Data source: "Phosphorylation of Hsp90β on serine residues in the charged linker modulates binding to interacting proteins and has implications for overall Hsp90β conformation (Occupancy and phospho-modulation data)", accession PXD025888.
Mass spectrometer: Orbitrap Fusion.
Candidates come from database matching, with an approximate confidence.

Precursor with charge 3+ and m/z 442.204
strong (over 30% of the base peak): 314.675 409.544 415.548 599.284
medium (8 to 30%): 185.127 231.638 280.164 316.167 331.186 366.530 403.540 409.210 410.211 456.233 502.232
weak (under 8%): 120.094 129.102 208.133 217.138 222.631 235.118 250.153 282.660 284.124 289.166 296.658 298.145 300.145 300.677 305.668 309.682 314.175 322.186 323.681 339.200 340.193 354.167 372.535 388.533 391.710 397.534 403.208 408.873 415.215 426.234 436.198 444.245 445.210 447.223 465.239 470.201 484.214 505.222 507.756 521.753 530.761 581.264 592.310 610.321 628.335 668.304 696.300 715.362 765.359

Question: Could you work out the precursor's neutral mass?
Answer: 1323.590 Da, from (m/z − 1.00728) × 3.

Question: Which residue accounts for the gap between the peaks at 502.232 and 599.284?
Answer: gap=97.052; residue=proline (P); residue mass=97.053

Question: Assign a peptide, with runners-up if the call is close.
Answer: ER[+10.0083]R[+10.0083]PS[+79.9663]PGEMR[+10.0083]
Est. probability: 0.99

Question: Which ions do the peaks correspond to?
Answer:
185.127  y1
222.631  b3-H2O 2+
231.638  b3 2+
280.164  b4 2+
284.124  int(PGE)
300.145  y5 2+
314.675  b5-H3PO4 2+
316.167  y2
391.710  b7-H3PO4 2+
409.544  prec-H3PO4 3+
436.198  prec-H2O 3+
445.210  y3
456.233  b8-H3PO4 2+
484.214  y4-H2O
502.232  y4
505.222  b8 2+
521.753  b9-H3PO4 2+
599.284  y5
668.304  y6-H3PO4
765.359  y7-H3PO4

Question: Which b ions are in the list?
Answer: b3, b4 and b8.